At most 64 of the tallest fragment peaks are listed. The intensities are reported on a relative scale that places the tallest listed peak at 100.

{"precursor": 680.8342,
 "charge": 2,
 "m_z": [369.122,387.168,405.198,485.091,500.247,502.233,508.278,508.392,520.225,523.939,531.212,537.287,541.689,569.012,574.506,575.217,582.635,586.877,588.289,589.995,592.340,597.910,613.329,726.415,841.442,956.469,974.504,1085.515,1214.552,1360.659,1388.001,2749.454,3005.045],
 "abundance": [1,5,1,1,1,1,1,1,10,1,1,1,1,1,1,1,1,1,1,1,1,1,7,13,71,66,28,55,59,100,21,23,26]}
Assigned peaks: 405.198 y3, 500.247 b4, 520.225 y4, 613.329 b5, 726.415 b6, 841.442 b7, 956.469 b8, 974.504 y8, 1085.515 b9, 1214.552 b10, 1360.659 parent
Suggested sequence: RDDLLLDDEEK
Reliability: very strong, 99%
Mods: none; Elemental formula: C56H93N15O24; Theoretical neutral mass: 1359.6518 Da; Error: +1.5 ppm; Matched intensity: 81%; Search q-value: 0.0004; From protein: Transcription termination factor Rho (rho, Q180Y6); Observed mass: 1359.654 Da; Stretches of unproven order: R1-D3

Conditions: The sample originates from Clostridioides difficile 630. The sample: strain: 630; method: 15N metabolic labelling; ZIC-HILIC fractionation; nanoLC FT-ICR MS/MS. Proteolytic enzyme: trypsin.